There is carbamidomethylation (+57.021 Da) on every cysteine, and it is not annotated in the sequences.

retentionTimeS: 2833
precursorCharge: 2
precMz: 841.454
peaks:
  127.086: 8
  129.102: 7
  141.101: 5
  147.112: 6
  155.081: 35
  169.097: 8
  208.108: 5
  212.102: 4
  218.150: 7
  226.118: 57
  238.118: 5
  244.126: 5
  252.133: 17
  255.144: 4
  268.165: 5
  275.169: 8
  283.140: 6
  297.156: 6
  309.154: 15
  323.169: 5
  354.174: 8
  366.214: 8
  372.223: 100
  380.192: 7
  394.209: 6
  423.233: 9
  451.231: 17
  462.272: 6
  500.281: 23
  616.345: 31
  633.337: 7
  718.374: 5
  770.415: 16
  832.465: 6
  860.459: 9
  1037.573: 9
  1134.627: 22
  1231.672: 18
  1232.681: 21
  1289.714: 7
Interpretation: PAGPAGPPGPIGNVGAPGAK
Confidence in the match: near certain, 99%
Modifications: none
Explained intensity: 88%
From protein: Collagen alpha-1(I) chain (COL1A1, P02452)
Protein positions: 843-862
Observed mass: 1680.893 Da
Cleavage: one end was not made by the enzyme
Ion assignments: internal GP-CO at 127.086 | y1-H2O at 129.102 | a2 at 141.101 | y1 at 147.112 | internal GP at 155.081 | b2 at 169.097 | b3-H2O at 208.108 | y2 at 218.150 | b3 at 226.118 | internal GPP at 252.133 | internal GPI at 268.165 | y3 at 275.169 | internal GPAG at 283.140 | internal AGPA at 297.156 | internal GPPG at 309.154 | b4 at 323.169 | a5 at 366.214 | y4 at 372.223 | b5 at 394.209 | a6 at 423.233 | b6 at 451.231 | internal PPGPI at 462.272 | y6 at 500.281 | y14^2 at 616.345 | y9 at 770.415 | y12 at 1037.573 | y13 at 1134.627 | y14 at 1231.672 | y14 iso1 at 1232.681

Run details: Species: Homo sapiens. Sample details: material: skin, forearm (sun-exposed); extract: insoluble ECM fraction (CNBr digest). Digestion of the proteins employed trypsin. Instrument for these spectra: LTQ Orbitrap Velos.